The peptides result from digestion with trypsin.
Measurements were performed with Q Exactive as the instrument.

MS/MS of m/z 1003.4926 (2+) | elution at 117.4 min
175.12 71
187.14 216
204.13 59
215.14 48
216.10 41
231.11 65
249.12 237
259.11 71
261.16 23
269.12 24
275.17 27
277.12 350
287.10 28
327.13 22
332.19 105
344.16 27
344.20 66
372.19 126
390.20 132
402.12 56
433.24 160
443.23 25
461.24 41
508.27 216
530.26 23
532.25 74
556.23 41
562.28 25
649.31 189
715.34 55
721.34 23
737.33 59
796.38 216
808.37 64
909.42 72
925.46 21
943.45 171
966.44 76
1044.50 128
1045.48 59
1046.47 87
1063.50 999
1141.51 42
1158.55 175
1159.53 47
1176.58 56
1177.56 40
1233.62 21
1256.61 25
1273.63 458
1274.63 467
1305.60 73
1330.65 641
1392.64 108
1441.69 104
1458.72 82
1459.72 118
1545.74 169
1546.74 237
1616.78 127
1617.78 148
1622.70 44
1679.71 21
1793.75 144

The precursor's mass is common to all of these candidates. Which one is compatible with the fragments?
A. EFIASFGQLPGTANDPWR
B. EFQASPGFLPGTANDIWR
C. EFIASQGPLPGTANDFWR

Choice C (EFIASQGPLPGTANDFWR).

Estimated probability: 0.99
Assigned peaks: y1 = 175.12, int(SQ) = 216.10, a2 = 249.12, b2-H2O = 259.11, int(FI) = 261.16, b2 = 277.12, int(ASQG) = 344.16, b3-H2O = 372.19, b3 = 390.20, a4 = 433.24, b4-H2O = 443.23, b4 = 461.24, y3 = 508.27, b5-H2O = 530.26, y9^2+ = 532.25, b7-H2O = 715.34, y13-NH3^2+ = 721.34, y5 = 737.33, y6 = 808.37, y7 = 909.42, y8 = 966.44, y9-H2O = 1045.48, y9-NH3 = 1046.47, y9 = 1063.50, y10 = 1176.58, y11-NH3 = 1256.61, y11 = 1273.63, y11 isotope = 1274.63, y12 = 1330.65, y13-NH3 = 1441.69, y13 = 1458.72, y13 isotope = 1459.72, y14 = 1545.74, y14 isotope = 1546.74, y15 = 1616.78, y15 isotope = 1617.78